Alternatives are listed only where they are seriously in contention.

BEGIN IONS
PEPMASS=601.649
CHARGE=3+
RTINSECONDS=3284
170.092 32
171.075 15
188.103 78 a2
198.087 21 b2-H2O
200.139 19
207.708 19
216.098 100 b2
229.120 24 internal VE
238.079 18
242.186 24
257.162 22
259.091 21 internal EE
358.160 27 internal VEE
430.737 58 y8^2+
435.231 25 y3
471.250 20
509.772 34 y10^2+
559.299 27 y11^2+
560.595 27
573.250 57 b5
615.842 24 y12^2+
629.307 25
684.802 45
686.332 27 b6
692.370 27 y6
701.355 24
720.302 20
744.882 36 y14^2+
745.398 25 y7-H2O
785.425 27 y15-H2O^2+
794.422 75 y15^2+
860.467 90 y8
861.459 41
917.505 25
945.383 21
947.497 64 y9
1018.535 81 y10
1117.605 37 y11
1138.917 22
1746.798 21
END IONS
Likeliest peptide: [+57.0215]-SAVEEIVASPASAVC[+57.0215]KK
Certainty: moderate, 70%
Runners-up: something else (very weak, 30%)

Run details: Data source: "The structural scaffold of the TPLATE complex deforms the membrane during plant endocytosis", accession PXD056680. Organism: Arabidopsis thaliana. Purified TPLATE complex crosslinked with DSSO in solution, reduced, alkylated, Trypsin/LysC digested; nanoLC on 50 cm μPAC C18 column, Orbitrap Fusion Lumos data-dependent acquisition with stepped HCD. Proteins were digested with trypsin.